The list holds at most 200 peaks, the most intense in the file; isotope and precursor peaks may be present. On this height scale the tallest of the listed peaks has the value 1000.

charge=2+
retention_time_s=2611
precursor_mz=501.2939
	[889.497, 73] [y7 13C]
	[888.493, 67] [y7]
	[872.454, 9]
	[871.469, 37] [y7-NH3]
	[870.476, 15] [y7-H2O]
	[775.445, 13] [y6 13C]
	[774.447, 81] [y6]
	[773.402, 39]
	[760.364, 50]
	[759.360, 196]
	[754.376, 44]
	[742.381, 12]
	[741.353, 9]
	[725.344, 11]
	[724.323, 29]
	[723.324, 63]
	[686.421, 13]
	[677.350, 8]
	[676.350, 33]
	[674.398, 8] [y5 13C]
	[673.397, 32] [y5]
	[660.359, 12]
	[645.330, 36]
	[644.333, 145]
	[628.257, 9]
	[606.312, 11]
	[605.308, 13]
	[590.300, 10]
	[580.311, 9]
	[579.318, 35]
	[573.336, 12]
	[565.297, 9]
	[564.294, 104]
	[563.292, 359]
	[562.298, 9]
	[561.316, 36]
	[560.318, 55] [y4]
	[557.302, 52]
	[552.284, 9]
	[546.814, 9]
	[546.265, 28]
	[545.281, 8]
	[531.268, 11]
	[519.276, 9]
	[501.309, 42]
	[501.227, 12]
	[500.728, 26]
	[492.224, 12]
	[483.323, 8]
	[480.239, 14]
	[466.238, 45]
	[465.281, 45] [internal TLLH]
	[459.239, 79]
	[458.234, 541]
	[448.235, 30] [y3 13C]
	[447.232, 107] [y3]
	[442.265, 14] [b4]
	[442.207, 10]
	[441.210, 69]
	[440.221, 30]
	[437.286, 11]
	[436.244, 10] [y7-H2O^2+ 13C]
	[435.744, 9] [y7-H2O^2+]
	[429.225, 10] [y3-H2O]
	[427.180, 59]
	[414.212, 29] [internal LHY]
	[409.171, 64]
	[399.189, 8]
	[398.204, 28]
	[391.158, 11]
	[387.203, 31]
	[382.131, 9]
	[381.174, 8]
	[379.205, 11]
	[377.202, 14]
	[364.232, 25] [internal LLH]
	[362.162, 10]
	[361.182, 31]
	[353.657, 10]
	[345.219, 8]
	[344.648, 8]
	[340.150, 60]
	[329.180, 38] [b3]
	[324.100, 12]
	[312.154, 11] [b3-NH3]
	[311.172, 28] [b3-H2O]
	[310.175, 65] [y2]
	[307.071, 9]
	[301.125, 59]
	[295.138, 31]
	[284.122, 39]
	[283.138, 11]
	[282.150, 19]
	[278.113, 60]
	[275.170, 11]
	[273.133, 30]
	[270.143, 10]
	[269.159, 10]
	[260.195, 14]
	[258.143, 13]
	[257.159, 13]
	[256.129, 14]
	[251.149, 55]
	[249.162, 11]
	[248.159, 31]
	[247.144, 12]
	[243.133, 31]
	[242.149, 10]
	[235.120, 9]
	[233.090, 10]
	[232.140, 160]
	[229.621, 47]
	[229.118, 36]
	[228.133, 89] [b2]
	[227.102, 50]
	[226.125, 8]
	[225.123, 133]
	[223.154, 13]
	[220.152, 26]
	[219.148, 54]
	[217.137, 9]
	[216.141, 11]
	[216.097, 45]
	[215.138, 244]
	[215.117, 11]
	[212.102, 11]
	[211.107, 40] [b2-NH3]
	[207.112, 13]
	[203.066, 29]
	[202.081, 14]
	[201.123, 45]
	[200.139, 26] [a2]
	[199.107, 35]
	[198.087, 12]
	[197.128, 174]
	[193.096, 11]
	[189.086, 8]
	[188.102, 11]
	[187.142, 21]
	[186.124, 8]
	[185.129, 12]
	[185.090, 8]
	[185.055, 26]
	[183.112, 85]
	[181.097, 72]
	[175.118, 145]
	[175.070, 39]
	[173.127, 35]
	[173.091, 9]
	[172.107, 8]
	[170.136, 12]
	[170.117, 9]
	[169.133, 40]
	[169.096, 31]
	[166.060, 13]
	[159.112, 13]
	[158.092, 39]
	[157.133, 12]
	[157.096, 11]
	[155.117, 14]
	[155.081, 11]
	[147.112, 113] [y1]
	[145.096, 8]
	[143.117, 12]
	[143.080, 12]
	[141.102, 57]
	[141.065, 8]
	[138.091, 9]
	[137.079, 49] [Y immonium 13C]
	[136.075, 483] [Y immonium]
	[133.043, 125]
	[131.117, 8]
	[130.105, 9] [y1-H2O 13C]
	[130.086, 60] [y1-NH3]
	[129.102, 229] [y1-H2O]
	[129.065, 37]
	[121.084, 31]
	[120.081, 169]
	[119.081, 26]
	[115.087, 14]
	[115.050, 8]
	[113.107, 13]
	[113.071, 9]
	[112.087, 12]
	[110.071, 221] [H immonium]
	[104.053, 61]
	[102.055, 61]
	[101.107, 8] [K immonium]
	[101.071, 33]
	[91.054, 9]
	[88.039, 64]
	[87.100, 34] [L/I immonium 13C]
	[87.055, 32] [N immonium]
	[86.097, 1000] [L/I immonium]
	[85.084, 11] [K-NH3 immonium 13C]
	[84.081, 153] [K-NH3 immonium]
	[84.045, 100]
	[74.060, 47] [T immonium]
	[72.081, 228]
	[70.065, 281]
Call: INTLLHYK
Certainty: 0.99
Not ruled out: n/a
Modifications: none; Calculated mass: 1000.5706 Da; Intensity explained: 34%; Bonds covered: 7 of 7; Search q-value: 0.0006; From protein: PLXNA (MEDL_1020, A0A8S3PQ76); Location: 1172-1179; Species: Mytilus edulis; Order not fixed by the main ion series: none

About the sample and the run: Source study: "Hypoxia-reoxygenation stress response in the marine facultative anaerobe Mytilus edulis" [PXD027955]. organism=Mytilus edulis. Conditions of this sample: material: digestive gland mitochondria; extract: phosphoprotein enrichment; treatment: normoxic control. The peptides result from digestion with trypsin. Analysis was carried out on Q Exactive.